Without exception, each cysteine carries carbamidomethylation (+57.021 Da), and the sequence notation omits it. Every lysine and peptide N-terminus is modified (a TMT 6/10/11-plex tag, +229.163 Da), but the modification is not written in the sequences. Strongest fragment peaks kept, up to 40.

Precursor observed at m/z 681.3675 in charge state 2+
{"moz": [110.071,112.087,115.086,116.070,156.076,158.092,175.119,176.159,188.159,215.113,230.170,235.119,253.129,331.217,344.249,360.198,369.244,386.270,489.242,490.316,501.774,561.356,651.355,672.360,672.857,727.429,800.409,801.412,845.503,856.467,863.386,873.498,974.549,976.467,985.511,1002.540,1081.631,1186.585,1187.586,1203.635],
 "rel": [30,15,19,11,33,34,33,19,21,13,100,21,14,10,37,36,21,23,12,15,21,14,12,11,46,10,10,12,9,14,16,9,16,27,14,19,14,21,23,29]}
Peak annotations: 175.119 is y(1), 360.198 is y(4), 489.242 is y(5), 863.386 is y(9), 976.467 is y(10), 386.270 is b(1), 873.498 is b(6), 1002.540 is b(7), 501.774 is b(7)^2, 158.092 is y(1)-NH3, 215.113 is y(2)-NH3, 727.429 is b(5)-NH3, 856.467 is b(6)-NH3, 985.511 is b(7)-NH3, 845.503 is a(6), 974.549 is a(7), 672.360 is parent-H2O^2, 672.857 is parent-NH3^2, 112.087 is immonium R-NH3, 230.170 is intact tag
Putative IDs: {"RLGSTEEAGGR": "98%"}
Modified residues: only the fixed ones
Monoisotopic mass: 1360.7262 Da
Mass error: -4.2 ppm
Intensity explained: 56%
Source protein: Transmembrane protein 41A (TMEM41A, Q96HV5)
Location: 30-40
Neutral mass: 1360.720 Da

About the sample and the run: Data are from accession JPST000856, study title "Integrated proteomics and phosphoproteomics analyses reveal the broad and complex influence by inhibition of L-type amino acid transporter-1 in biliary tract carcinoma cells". The sample analysed here came from Homo sapiens. Sample conditions: strain: KKU-100; material: biliary tract cancer cells; extract: whole proteome. Proteins were digested with trypsin. The mass spectrometer was Q Exactive.